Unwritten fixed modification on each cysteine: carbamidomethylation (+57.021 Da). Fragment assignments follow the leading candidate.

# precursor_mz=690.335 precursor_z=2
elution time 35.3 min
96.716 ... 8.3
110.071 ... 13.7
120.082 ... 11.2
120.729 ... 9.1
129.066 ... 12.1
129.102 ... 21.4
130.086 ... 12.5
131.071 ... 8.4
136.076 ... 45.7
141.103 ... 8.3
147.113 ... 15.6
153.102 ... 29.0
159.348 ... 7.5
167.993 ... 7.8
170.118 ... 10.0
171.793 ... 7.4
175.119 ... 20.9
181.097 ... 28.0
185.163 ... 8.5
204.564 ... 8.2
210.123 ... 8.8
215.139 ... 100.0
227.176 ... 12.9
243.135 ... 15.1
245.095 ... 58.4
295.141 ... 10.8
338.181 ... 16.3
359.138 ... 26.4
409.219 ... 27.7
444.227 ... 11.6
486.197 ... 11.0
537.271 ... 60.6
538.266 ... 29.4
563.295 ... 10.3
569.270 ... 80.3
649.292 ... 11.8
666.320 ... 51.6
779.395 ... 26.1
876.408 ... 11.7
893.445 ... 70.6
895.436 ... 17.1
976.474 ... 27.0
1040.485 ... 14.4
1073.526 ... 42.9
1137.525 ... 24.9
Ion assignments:
| m/z | ion |
|---|---|
| 136.076 | imm. Y |
| 175.119 | y1 |
| 215.139 | a2 |
| 243.135 | b2 |
| 245.095 | int. PM(ox) |
| 338.181 | y2 |
| 359.138 | int. PM(ox)N |
| 409.219 | y3 |
| 537.271 | y9-CH4SO^2 |
| 538.266 | y4 |
| 569.270 | y9^2 |
| 649.292 | y5-NH3 |
| 666.320 | y5 |
| 779.395 | y6 |
| 876.408 | y7-NH3 |
| 893.445 | y7 |
| 1040.485 | y8 |
| 1137.525 | y9 |
Sequences that fit:
* EIPM(ox)NIQEAYR (99%)
Modified residues: oxidation on M4
Chemical formula: C59H94N16O20S
Calculated monoisotopic mass: 1378.6551 Da
Share of listed intensity explained: 65%
Neutral mass: 1378.655 Da

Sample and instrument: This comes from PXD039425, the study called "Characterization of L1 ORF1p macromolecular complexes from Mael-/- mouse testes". Taxonomy: Mus musculus. Anti-ORF1p antibody on Dynabeads M-270 Epoxy, testis extracts; beads dissolved in SDS/DTT, in-solution trypsin digestion, desalting; nanoLC (UltiMate 3000, PicoFrit C18, 3-36% acetonitrile) on Q Exactive; Proteome Discoverer SEQUEST, PSM counts. Recorded for this sample: strain: C57BL/6; material: testis extract; genotype: Mael knockout; time: 3 months of age; treatment: anti-ORF1p immunoprecipitation; rnase treatment: RNase A, T1 and I. The proteins were cleaved with trypsin. Note that the data were acquired on Q Exactive with HCD fragmentation.